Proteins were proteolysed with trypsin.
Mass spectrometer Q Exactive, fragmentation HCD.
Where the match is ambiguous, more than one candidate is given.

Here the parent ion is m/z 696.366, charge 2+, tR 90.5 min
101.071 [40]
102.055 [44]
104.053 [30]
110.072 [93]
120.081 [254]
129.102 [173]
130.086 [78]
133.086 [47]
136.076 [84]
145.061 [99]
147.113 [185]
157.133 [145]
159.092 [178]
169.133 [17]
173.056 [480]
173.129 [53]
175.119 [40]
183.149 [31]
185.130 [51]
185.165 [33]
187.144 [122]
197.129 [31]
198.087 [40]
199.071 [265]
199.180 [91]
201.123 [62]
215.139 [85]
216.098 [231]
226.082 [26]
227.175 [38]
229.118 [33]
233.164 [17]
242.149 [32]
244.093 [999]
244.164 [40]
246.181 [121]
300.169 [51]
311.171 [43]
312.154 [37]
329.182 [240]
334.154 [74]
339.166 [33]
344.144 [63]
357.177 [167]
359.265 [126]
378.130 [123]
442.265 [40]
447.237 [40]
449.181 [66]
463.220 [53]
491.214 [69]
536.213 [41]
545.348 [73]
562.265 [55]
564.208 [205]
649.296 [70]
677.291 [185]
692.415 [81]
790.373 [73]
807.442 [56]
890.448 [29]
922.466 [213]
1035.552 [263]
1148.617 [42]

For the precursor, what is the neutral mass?
The m/z less the proton mass (1.00728), all multiplied by 2, is 1390.717 Da.

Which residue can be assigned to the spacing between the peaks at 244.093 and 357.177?
Taking the difference yields 113.084, in agreement with leucine or isoleucine (L/I), residue mass 113.084.

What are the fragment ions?
147.113 y1 +K
246.181 y2 +V
359.265 y3 +L
545.348 y4 +W
692.415 y5 +F
807.442 y6 +D
922.466 y7 +D
1035.552 y8 +I
173.056 b2 +N[Deamidated]G
244.093 b3 +A
357.177 b4 +I
129.102 y1-H2O
130.086 y1-NH3
226.082 b3-H2O
339.166 b4-H2O
145.061 a2
216.098 a3
329.182 a4
157.133 int. AI-CO
185.130 int. AI
199.180 int. II-CO
201.123 int. ID-CO
227.175 int. II
229.118 int. ID
242.149 int. GAI
300.169 int. WL
334.154 int. FW
344.144 int. IDD
378.130 int. DDF
447.237 int. FWL
449.181 int. DFW
491.214 int. IDDF
562.265 int. DFWL
564.208 int. DDFW
120.081 imm. F
159.092 imm. W

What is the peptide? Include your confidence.
N[Deamidated]GAIIDDFWLVK (near certain, 98%)